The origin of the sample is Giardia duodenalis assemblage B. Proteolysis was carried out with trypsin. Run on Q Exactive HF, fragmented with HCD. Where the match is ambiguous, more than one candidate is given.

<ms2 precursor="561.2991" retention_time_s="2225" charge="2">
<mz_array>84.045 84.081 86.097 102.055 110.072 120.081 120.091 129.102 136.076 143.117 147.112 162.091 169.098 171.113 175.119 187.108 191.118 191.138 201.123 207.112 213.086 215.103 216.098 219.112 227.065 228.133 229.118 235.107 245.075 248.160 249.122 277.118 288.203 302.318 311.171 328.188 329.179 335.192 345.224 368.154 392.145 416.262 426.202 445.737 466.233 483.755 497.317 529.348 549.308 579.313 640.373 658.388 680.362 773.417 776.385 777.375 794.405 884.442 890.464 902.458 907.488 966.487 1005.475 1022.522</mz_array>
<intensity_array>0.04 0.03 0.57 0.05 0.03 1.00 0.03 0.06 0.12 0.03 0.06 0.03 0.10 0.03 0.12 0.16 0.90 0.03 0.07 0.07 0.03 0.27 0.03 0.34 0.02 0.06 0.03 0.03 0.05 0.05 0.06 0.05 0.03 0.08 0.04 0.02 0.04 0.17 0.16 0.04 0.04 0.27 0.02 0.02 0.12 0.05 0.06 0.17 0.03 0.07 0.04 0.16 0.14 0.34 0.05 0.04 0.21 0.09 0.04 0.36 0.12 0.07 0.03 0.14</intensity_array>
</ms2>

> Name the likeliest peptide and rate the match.
VDLNTLMSTK
Chance of being right: 99%

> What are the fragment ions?
m/z 86.10: imm(L/I)
m/z 215.10: b2
m/z 794.41: y7
m/z 335.19: y3
m/z 187.11: a2
m/z 680.36: y6
m/z 1022.52: y9
m/z 907.49: y8
m/z 466.23: y4
m/z 579.31: y5
m/z 147.11: y1
m/z 129.10: y1-H2O
m/z 248.16: y2
m/z 329.18: internal LNT
m/z 890.46: y8-NH3
m/z 311.17: internal LNT-H2O
m/z 777.38: y7-NH3
m/z 84.08: imm(K-NH3)
m/z 328.19: b3
m/z 445.74: y8-NH3^2
Further peaks fit a co-eluting peptide: AFEDELAGLR, 2+, precursor 560.79. Ions: y1 175.12, b2 219.11, y2 288.20, y3 345.22, y4 416.26, y5 529.35, y6 658.39, y7 773.42, y8 902.46